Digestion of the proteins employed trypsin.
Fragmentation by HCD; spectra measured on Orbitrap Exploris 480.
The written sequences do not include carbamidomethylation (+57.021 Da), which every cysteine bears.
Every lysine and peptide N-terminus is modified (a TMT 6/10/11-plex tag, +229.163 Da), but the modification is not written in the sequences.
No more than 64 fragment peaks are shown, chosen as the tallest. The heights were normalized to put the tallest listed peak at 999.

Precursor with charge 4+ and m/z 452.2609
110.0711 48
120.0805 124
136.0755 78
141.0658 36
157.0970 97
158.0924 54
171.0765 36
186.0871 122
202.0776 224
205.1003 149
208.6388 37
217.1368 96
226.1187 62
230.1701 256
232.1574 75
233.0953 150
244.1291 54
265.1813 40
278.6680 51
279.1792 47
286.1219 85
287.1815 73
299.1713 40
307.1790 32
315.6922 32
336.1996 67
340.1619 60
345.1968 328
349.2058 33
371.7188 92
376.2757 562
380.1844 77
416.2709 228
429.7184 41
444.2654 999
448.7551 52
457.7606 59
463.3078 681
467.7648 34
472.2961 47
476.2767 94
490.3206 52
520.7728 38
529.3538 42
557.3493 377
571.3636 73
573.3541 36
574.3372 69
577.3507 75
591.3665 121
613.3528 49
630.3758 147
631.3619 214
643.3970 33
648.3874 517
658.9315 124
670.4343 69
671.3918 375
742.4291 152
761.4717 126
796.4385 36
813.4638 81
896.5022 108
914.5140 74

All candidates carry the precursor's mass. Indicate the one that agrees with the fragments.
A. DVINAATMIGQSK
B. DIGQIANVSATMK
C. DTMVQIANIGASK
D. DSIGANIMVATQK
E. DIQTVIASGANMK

A, namely DVINAATMIGQSK.

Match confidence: near certain, 99%
Fragment ions: [(158.0924, "int NA-CO"), (186.0871, "int NA"), (205.1003, "int TM-CO"), (226.1187, "int AAT-H2O"), (230.1701, "cleaved tag"), (232.1574, "y2 2+"), (233.0953, "int TM"), (244.1291, "int AAT"), (287.1815, "y3-H2O 2+"), (299.1713, "int INA"), (315.6922, "y4-H2O 2+"), (345.1968, "b1"), (376.2757, "y1"), (416.2709, "a2"), (444.2654, "b2"), (463.3078, "y2"), (529.3538, "a3"), (557.3493, "b3"), (573.3541, "y3-H2O"), (574.3372, "y3-NH3"), (591.3665, "y3"), (630.3758, "y4-H2O"), (631.3619, "y4-NH3"), (643.3970, "a4"), (648.3874, "y4"), (671.3918, "b4"), (742.4291, "b5"), (761.4717, "y5"), (796.4385, "b6-NH3"), (813.4638, "b6"), (896.5022, "b7-H2O"), (914.5140, "b7")]